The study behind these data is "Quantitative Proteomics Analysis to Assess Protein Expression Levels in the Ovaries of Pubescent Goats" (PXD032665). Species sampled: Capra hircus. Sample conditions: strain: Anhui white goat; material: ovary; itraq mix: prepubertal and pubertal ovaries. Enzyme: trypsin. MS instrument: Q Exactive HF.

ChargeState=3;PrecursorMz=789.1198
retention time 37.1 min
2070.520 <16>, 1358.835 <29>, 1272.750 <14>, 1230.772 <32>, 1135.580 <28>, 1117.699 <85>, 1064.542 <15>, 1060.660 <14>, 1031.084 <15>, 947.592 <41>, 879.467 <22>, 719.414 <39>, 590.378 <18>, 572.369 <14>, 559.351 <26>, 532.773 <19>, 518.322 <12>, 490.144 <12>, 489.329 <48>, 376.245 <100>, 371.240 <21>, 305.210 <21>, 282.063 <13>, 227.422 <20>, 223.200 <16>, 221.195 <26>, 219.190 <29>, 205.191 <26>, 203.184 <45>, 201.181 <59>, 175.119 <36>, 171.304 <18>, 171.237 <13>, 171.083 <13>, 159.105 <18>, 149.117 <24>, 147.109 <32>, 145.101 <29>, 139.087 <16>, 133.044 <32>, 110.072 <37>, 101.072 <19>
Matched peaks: y1 at 175.119, y3 at 371.240, y6 at 947.592, y7 at 1060.660, y8 at 1117.699, y8²⁺ at 559.351, y9 at 1230.772, y11 at 1358.835, b1 at 376.245, b2 at 489.329, b3 at 590.378, b4 at 719.414, b5 at 879.467, b7 at 1064.542, b8 at 1135.580, b3-H2O at 572.369, imm. Q at 101.072, imm. C(cam) at 133.044, intact tag at 305.210
Potential peptides:
1. [+304.2054]-ALTEC[+57.0215]QGAIGLGSK[+304.2054]PVR	confident
Mods: an iTRAQ 8-plex tag on the N-terminus, carbamidomethylation on C5 and an iTRAQ 8-plex tag on K14
Theoretical neutral mass: 2364.3409 Da
Share of listed intensity explained: 55%
Residues the ladder does not order: G12-K14, P15-V16